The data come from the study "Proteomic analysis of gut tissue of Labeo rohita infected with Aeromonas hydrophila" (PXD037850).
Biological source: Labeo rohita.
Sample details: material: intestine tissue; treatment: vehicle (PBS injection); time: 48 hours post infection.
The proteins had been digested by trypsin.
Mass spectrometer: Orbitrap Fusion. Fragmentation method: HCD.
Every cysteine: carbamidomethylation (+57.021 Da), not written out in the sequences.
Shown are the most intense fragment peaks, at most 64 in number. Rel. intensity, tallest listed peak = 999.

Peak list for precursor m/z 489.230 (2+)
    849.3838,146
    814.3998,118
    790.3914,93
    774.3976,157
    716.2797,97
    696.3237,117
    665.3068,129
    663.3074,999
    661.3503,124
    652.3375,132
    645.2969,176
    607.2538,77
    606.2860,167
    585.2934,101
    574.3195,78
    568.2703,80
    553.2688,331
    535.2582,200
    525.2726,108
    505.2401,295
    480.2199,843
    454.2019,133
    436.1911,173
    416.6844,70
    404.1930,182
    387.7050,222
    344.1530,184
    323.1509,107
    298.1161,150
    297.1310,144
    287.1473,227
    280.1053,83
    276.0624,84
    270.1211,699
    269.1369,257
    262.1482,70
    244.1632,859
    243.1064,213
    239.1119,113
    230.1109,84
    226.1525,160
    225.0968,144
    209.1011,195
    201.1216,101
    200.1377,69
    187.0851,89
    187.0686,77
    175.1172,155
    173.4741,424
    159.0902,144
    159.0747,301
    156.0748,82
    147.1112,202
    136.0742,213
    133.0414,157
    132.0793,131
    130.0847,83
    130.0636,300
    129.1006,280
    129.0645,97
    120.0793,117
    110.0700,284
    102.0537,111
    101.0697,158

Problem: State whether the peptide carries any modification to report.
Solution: No, there is none to report.

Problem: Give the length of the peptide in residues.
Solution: Residue count: 8.

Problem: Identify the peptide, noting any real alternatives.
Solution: QWGTTCPK
Est. probability: 0.99
Not ruled out: nothing close

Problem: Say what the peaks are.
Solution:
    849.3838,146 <y7>
    814.3998,118 <?>
    790.3914,93 <?>
    774.3976,157 <?>
    716.2797,97 <b6-H2O>
    696.3237,117 <?>
    665.3068,129 <?>
    663.3074,999 <y6>
    661.3503,124 <?>
    652.3375,132 <?>
    645.2969,176 <y6-H2O>
    607.2538,77 <?>
    606.2860,167 <y5>
    585.2934,101 <?>
    574.3195,78 <?>
    568.2703,80 <?>
    553.2688,331 <?>
    535.2582,200 <?>
    525.2726,108 <?>
    505.2401,295 <y4>
    480.2199,843 <prec-H2O 2+>
    454.2019,133 <?>
    436.1911,173 <?>
    416.6844,70 <y7-NH3 2+>
    404.1930,182 <y3>
    387.7050,222 <?>
    344.1530,184 <?>
    323.1509,107 <y6-H2O 2+>
    298.1161,150 <b2-NH3>
    297.1310,144 <b2-H2O>
    287.1473,227 <a2>
    280.1053,83 <?>
    276.0624,84 <?>
    270.1211,699 <?>
    269.1369,257 <?>
    262.1482,70 <?>
    244.1632,859 <y2>
    243.1064,213 <?>
    239.1119,113 <?>
    230.1109,84 <?>
    226.1525,160 <y2-H2O>
    225.0968,144 <?>
    209.1011,195 <?>
    201.1216,101 <?>
    200.1377,69 <?>
    187.0851,89 <?>
    187.0686,77 <?>
    175.1172,155 <?>
    173.4741,424 <?>
    159.0902,144 <Imm-W>
    159.0747,301 <?>
    156.0748,82 <?>
    147.1112,202 <y1>
    136.0742,213 <?>
    133.0414,157 <Imm-C(cam)>
    132.0793,131 <?>
    130.0847,83 <y1-NH3>
    130.0636,300 <?>
    129.1006,280 <y1-H2O>
    129.0645,97 <?>
    120.0793,117 <?>
    110.0700,284 <?>
    102.0537,111 <?>
    101.0697,158 <a1>

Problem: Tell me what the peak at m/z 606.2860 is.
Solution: The peak at m/z 606.2860 is y5: the last 5 residues (TTCPK), charge 1+.